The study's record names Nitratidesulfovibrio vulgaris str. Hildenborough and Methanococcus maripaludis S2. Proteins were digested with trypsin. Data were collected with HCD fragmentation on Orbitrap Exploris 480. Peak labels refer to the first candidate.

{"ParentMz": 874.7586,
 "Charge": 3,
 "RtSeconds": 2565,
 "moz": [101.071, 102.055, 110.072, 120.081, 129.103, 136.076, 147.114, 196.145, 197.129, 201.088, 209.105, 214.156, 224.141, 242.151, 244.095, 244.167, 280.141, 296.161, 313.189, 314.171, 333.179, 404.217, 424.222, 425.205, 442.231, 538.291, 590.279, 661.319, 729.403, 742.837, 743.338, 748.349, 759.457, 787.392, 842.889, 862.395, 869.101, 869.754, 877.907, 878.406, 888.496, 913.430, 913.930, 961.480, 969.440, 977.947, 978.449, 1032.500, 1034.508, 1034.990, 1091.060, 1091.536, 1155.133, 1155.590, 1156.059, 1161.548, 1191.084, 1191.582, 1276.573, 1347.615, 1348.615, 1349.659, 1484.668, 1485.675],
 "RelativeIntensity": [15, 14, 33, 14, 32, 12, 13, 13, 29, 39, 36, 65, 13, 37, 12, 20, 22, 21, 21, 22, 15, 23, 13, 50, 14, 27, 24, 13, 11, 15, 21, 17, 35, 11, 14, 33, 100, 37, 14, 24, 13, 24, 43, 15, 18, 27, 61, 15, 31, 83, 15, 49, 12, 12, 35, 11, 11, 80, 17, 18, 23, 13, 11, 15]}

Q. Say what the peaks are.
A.
a1	101.071
imm(E)	102.055
imm(H)	110.072
y1-H2O	129.103
y1	147.114
AE internal	201.088
HA internal	209.105
a2	214.156
b2-H2O	224.141
b2	242.151
b3-NH3	296.161
b3	313.189
LAE internal	314.171
y3	333.179
y4	404.217
b4-H2O	424.222
b4-NH3	425.205
b4	442.231
b5-NH3	538.291
y6	590.279
y7	661.319
y15++	742.837
y15++ iso1	743.338
y8	748.349
y9	862.395
y18++	877.907
y18++ iso1	878.406
y19++	913.430
y19++ iso1	913.930
y20-NH3++	969.440
y20++	977.947
y20++ iso1	978.449
y11	1032.500
y12	1161.548
y13	1276.573
y14	1347.615
y14 iso1	1348.615
y15	1484.668
y15 iso1	1485.675

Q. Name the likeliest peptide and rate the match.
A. QLAELLEAAAQHADEAVNSAGEAGEK
Match probability: 90%

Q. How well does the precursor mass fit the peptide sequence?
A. Theoretical m/z 874.7596; mass error -1.1 ppm.

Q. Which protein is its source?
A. Methyl-accepting chemotaxis protein (DVU_1884, Q72AV6, Nitratidesulfovibrio vulgaris), residues 566 to 591.

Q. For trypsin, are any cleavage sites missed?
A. None present.

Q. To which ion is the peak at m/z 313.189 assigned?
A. For m/z 313.189, the assignment is b3: the first 3 residues (QLA), charge 1+.